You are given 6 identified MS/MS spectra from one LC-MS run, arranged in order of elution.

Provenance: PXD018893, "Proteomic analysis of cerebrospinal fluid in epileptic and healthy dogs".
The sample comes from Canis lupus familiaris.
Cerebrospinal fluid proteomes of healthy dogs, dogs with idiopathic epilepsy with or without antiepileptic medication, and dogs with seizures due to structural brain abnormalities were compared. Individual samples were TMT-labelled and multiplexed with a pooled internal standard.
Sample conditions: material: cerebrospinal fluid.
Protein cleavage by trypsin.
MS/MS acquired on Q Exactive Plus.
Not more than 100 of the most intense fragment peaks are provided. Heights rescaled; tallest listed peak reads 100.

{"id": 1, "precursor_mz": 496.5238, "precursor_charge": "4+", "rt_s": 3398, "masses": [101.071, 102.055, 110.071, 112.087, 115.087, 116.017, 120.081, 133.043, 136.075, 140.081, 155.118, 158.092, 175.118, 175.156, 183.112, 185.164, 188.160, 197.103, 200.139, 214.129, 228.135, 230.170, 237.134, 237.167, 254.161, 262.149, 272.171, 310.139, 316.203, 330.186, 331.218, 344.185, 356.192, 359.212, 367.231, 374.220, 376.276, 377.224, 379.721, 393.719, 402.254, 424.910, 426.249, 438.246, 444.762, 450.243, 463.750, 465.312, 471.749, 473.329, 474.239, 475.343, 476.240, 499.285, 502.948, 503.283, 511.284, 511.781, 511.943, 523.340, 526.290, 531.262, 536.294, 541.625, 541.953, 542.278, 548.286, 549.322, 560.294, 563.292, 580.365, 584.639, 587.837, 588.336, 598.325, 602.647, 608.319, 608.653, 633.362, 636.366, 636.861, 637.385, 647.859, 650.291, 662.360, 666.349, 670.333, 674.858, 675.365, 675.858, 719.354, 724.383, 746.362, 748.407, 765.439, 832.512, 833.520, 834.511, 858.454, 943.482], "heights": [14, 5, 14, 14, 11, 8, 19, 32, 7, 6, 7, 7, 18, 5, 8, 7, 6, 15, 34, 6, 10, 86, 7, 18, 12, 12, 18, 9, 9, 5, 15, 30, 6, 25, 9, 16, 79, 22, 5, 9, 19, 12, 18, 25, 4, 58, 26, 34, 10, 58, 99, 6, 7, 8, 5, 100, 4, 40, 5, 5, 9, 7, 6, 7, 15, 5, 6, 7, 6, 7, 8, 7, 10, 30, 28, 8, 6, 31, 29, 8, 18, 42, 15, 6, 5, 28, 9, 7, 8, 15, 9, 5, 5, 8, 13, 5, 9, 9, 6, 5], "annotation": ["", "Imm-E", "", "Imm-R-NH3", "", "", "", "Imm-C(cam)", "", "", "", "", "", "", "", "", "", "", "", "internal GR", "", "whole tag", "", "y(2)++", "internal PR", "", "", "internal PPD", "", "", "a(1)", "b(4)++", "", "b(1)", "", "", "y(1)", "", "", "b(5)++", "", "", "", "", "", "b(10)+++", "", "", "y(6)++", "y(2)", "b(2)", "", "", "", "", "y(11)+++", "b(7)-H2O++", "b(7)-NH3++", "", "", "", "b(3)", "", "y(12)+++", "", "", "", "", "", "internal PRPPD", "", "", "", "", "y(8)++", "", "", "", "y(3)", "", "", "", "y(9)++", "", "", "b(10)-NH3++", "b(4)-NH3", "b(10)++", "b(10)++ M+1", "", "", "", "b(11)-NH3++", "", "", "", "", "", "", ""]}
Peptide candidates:
- [+229.1629]-EN[+0.9840]GRVPRPPDC[+57.0215]PK[+229.1629] with an M+2 precursor (prob. 90%)
Order not shown by the fragments: P6-R7, P8-D10

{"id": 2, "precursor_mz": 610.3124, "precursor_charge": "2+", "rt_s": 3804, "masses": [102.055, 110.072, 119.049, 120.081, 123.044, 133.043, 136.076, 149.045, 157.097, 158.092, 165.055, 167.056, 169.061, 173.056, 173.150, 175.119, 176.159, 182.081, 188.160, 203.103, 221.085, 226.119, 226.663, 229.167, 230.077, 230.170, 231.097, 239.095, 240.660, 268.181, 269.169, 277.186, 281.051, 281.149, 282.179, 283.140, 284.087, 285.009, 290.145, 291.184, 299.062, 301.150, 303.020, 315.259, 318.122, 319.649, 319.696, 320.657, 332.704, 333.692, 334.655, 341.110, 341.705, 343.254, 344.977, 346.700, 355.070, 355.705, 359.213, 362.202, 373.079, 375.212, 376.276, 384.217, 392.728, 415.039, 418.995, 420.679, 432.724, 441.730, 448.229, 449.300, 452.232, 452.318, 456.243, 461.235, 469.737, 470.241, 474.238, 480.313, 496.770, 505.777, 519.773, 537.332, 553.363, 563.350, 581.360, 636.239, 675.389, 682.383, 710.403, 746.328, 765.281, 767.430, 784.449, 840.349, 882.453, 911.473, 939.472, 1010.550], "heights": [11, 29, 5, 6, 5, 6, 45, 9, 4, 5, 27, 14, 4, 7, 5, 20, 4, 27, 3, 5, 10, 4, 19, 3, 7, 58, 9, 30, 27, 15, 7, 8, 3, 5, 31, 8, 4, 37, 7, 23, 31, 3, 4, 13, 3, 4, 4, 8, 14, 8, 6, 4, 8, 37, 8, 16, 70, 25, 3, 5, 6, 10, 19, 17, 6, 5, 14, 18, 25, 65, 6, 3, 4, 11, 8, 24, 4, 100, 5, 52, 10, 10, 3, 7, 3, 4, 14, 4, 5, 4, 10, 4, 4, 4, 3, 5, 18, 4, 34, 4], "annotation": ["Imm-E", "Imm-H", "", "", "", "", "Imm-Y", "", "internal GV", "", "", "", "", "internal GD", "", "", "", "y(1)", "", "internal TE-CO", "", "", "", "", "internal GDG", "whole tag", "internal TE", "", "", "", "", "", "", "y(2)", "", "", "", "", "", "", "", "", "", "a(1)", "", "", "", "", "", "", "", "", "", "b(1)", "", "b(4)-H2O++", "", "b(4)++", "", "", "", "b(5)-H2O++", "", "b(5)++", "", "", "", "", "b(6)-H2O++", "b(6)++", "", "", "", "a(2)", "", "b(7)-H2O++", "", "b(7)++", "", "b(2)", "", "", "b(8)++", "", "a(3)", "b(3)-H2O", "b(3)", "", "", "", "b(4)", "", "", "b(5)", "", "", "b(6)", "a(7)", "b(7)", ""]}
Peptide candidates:
- [+229.1629]-LHTEGDGVY (prob. 99%)
Order not shown by the fragments: none

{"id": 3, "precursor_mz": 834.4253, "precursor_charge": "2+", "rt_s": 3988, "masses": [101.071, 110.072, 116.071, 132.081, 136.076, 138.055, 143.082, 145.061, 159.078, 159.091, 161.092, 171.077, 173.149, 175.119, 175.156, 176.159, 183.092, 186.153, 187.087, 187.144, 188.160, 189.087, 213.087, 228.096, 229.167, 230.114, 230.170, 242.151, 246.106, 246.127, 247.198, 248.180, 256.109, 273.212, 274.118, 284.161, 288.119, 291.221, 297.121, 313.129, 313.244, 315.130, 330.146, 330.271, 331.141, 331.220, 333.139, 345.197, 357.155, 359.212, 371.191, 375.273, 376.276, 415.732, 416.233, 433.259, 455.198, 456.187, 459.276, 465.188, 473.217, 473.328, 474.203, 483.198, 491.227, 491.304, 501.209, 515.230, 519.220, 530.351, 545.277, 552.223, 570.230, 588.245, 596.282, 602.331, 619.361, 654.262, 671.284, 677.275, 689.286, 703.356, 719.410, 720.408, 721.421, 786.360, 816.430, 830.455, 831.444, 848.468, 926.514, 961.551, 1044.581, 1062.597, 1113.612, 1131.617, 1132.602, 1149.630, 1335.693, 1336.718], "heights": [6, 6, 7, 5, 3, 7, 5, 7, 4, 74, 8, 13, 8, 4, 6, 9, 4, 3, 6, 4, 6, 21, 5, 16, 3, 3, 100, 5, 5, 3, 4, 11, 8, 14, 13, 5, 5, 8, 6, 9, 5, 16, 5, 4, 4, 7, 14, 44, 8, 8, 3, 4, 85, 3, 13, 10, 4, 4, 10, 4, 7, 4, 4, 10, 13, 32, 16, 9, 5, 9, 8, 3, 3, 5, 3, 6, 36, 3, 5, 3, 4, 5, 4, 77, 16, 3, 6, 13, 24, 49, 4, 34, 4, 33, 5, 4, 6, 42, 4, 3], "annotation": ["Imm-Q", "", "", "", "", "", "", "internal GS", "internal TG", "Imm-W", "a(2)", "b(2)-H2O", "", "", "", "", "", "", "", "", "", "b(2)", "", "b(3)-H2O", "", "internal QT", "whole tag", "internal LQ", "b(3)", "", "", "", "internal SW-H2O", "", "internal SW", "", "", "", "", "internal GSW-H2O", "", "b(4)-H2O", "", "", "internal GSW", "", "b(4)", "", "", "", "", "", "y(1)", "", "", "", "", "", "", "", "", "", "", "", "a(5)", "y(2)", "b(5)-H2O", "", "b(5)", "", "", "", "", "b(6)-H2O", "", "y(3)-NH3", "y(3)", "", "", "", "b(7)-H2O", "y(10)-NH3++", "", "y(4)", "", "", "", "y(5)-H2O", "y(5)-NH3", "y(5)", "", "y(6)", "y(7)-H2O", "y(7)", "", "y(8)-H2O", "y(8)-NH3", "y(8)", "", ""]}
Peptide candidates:
- STGSWSTLQTQDK[+229.1629] (prob. 99%)
Species: Canis lupus
Order not shown by the fragments: S1-T2

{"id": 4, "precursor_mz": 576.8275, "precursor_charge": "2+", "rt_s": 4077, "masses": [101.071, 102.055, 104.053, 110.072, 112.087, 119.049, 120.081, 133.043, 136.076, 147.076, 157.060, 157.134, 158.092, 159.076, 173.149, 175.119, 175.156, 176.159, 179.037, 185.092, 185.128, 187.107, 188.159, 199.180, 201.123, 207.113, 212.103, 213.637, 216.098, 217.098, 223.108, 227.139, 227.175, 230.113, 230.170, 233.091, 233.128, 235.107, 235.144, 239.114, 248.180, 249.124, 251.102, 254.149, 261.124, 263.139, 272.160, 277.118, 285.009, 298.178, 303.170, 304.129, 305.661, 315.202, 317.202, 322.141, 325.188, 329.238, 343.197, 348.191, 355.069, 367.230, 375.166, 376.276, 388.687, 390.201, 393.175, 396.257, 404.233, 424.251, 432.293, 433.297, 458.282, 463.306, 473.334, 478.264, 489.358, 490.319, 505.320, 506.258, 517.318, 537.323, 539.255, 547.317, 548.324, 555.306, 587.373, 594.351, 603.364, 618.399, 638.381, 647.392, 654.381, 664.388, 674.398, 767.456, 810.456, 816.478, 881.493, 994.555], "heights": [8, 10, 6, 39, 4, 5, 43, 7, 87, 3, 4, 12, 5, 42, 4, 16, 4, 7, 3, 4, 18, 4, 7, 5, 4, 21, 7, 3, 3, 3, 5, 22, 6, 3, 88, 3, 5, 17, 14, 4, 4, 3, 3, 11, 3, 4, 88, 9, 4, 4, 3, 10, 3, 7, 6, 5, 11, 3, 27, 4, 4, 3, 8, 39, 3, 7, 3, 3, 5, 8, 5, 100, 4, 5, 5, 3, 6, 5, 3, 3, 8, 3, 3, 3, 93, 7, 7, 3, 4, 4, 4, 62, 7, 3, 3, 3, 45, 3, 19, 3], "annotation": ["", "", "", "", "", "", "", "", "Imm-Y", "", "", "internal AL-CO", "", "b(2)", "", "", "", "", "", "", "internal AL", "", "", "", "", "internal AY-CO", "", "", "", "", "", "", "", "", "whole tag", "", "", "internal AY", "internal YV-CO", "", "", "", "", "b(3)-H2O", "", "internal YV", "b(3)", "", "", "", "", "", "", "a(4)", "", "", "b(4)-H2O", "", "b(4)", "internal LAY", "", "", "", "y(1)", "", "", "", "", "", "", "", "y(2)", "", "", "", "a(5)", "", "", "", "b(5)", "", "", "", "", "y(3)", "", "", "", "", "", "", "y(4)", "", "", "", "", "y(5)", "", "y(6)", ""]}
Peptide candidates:
- SALAYVDGK[+229.1629] (prob. 99%)
Order not shown by the fragments: S1-A2

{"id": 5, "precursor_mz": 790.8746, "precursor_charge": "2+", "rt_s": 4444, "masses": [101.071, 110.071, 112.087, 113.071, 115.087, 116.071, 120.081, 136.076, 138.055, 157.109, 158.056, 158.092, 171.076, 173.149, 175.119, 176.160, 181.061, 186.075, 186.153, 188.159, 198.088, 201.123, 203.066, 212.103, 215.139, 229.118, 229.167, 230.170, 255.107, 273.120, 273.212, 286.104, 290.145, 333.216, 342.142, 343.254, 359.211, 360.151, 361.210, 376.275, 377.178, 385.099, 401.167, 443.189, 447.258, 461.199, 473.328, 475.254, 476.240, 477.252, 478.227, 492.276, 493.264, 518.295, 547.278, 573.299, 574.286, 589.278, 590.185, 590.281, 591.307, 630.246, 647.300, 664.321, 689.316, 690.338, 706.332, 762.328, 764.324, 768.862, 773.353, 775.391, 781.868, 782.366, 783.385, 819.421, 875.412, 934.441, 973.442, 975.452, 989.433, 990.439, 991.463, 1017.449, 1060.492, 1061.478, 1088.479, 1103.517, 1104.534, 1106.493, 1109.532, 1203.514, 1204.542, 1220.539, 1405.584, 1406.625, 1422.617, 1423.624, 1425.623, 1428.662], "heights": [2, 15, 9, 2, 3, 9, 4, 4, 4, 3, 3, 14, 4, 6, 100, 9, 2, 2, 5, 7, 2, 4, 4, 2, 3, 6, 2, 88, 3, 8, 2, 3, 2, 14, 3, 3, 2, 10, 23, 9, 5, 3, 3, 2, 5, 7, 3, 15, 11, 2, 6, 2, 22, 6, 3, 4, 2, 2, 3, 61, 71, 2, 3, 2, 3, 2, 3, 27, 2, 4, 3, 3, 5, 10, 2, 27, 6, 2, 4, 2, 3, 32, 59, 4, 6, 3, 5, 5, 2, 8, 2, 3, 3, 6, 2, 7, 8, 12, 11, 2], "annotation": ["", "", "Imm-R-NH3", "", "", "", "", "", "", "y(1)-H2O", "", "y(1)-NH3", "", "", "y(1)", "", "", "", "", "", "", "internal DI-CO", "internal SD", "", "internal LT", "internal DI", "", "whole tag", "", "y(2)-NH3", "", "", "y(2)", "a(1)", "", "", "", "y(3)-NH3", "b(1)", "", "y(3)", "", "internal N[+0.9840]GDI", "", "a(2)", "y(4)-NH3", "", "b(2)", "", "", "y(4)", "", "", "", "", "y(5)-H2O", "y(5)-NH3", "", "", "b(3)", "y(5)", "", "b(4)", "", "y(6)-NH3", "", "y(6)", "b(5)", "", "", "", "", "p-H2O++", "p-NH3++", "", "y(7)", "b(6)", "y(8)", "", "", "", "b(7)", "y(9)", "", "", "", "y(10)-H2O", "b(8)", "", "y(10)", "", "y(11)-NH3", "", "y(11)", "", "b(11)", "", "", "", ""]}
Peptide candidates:
- [+229.1629]-MNN[+0.9840]GDIDLTSDR (prob. 99%)
Order not shown by the fragments: none

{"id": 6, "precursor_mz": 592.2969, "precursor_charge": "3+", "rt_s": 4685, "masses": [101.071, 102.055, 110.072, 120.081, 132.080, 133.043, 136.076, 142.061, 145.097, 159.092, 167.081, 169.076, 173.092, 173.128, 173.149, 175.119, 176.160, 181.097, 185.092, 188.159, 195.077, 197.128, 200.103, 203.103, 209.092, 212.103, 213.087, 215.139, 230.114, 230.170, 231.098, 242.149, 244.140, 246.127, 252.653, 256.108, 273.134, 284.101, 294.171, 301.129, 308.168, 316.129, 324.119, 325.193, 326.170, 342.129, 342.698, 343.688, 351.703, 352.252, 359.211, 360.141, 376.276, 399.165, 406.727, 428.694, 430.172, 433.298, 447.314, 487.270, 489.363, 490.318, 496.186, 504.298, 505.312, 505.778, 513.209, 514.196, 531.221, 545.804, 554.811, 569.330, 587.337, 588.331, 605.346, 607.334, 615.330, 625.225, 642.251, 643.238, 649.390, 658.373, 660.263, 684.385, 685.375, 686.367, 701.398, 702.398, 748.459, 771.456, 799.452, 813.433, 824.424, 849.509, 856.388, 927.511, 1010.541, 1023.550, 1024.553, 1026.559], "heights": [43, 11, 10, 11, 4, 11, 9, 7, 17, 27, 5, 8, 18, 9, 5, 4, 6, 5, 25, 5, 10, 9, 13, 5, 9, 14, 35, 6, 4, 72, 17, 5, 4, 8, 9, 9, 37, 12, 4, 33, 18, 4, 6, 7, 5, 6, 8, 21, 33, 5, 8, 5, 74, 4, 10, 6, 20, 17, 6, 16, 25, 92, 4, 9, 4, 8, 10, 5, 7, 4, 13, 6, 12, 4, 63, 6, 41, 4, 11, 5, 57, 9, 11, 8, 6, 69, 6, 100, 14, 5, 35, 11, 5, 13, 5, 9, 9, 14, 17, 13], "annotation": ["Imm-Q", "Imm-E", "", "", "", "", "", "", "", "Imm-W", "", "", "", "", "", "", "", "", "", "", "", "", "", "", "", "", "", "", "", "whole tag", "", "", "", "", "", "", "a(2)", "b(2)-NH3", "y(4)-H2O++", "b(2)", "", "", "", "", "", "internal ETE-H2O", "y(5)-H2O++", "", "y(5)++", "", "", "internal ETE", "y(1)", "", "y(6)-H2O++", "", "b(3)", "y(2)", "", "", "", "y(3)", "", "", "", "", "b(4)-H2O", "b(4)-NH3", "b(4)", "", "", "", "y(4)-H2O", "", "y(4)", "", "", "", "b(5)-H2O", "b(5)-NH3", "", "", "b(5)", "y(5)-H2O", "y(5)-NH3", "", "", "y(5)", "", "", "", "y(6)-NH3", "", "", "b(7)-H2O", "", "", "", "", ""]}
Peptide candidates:
- NWETEITAQPDGGK[+229.1629] (prob. 99%)
Species: Canis lupus
Order not shown by the fragments: N1-W2, I6-Q9